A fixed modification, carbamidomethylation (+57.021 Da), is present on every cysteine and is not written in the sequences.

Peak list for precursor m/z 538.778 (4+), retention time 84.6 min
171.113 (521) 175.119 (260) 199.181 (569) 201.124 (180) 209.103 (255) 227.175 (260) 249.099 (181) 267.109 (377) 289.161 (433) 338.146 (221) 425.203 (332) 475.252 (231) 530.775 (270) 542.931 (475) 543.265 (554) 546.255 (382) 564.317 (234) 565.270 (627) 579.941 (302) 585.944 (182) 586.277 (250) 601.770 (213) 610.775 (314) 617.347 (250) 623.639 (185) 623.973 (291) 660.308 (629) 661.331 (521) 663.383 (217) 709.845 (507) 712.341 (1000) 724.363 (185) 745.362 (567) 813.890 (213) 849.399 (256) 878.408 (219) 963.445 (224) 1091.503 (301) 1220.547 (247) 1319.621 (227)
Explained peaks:
175.12	y1
289.16	y2
565.27	y4
712.34	y5
849.40	y6
425.20	y6^2
963.45	y7
1091.50	y9
546.26	y9^2
1220.55	y10
610.78	y10^2
1319.62	y11
660.31	y11^2
709.85	y12^2
745.36	y13^2
813.89	y14^2
542.93	y14^3
878.41	y15^2
585.94	y15^3
623.64	y16^3
661.33	y17^3
171.11	b2
663.38	b6
601.77	y10-18^2
199.18	IL-28 internal
209.10	HA internal
227.18	IL internal
249.10	EH-18 internal
267.11	EH internal
338.15	EHA internal
543.27	y14^3 M+1
586.28	y15^3 M+1
623.97	y16^3 M+1
First choice: GILIEHAVVEGANHFFENR
Certainty: firm, 99%
Runners-up: none in contention
PTMs: none | Calculated mass: 2151.0861 Da | Bonds covered: 15 of 18 | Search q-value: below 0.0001 | Order not fixed by the main ion series: G1-I2, G11-A12, F16-E17

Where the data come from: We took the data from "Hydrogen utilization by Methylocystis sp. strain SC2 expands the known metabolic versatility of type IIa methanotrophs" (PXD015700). Source species: Methylocystis hydrogenophila. The sample: strain: SC2; material: cells. The sample was digested using trypsin. The experiment used Q Exactive as its mass spectrometer.